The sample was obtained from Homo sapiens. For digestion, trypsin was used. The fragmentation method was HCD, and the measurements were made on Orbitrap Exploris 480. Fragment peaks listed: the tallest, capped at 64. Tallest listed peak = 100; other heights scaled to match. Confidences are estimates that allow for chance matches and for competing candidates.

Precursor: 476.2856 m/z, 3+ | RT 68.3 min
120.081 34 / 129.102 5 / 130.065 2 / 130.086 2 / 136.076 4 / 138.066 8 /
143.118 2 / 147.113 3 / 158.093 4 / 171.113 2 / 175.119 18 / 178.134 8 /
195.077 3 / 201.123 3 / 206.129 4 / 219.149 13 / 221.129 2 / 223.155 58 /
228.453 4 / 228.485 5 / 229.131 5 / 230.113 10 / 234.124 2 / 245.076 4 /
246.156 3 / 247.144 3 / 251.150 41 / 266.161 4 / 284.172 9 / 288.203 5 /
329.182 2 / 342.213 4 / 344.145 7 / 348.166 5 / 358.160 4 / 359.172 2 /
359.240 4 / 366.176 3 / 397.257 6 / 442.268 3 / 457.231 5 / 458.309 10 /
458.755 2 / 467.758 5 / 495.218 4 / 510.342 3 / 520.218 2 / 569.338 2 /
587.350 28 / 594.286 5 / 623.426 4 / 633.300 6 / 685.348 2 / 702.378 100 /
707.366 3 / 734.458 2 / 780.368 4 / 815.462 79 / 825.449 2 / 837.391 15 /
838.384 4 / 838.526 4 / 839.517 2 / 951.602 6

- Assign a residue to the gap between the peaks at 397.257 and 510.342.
  Delta = 113.085; match: leucine or isoleucine (L/I) (residue mass 113.084).

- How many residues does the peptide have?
  The peptide has 12 residues.

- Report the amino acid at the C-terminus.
  Lysine, K.

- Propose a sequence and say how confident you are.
    VFTQLSQLILHK [almost certain]

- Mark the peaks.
  y1 147.11 | y2 284.17 | y3 397.26 | y4 510.34 | y5 623.43 | y8 951.60 | b2 247.14 | y1-H2O 129.10 | y1-NH3 130.09 | y2-H2O 266.16 | y6-NH3 734.46 | b2-H2O 229.13 | a2 219.15 | imm(F) 120.08